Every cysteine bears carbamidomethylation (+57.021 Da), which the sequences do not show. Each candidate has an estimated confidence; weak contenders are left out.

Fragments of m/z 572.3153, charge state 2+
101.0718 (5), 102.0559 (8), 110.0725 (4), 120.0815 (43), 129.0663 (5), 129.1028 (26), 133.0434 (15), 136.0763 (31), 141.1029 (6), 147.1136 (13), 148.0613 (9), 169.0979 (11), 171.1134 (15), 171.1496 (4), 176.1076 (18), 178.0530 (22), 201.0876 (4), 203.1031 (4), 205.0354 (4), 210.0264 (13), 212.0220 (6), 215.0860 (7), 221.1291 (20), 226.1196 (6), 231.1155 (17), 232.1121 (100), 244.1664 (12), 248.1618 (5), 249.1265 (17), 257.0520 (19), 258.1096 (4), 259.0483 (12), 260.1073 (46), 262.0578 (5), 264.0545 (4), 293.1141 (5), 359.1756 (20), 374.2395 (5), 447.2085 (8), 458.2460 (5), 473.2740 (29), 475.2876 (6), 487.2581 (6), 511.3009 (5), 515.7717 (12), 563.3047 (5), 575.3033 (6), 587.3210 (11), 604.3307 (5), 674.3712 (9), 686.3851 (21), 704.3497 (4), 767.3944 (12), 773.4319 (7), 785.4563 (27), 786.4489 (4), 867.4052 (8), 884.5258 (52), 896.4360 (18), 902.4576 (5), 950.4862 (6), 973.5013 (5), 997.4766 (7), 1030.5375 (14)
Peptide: CVVVVNPQTK (99%)
Modifications: only the fixed ones | Chemical formula: C49H86N14O15S | Monoisotopic mass: 1142.6118 Da | Precursor mass error: +3.7 ppm | Explained intensity: 44% | Backbone bonds with an ion: 7 of 9 | From protein: Heterogeneous nuclear ribonucleoprotein A0 (HNRNPA0, Q13151) | Position in protein: 36-45 | Observed mass: 1142.616 Da | Residues the ladder does not order: C1-V2, P7-Q8
Annotation: 232.1121 = a2, 884.5258 = y8, 260.1073 = b2, 473.2740 = y4, 785.4563 = y7, 129.1028 = y1-H2O, 686.3851 = y6, 359.1756 = b3, 133.0434 = a1, 147.1136 = y1, 587.3210 = y5, 226.1196 = internal PQ, 458.2460 = b4, 101.0718 = Q immonium, 248.1618 = y2

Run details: The sample analysed here came from Homo sapiens. The fragmentation method was HCD.